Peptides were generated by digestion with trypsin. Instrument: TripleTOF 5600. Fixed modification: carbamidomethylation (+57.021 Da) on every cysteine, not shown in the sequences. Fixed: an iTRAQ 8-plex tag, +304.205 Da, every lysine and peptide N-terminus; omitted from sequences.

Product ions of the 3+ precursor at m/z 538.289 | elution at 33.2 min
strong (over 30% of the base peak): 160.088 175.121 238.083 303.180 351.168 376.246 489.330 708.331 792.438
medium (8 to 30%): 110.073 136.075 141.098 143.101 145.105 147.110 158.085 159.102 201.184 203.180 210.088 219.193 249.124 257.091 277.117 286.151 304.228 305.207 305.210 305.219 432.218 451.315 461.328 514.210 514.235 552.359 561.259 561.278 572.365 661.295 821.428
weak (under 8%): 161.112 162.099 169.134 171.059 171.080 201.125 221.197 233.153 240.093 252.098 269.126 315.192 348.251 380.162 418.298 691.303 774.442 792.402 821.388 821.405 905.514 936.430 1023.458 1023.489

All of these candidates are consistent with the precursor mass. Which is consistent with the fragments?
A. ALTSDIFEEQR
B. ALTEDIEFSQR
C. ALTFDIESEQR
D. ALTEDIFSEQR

Choose A, ALTSDIFEEQR.

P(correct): 99%
Annotation: 175.12 = y1 | 303.18 = y2 | 432.22 = y3 | 561.26 = y4 | 708.33 = y5 | 821.41 = y6 | 936.43 = y7 | 1023.49 = y8 | 376.25 = b1 | 489.33 = b2 | 792.44 = b5 | 905.51 = b6 | 286.15 = y2-NH3 | 691.30 = y5-NH3 | 572.37 = b3-H2O | 774.44 = b5-H2O | 348.25 = a1 | 461.33 = a2 | 277.12 = internal FE | 305.21 = cleaved tag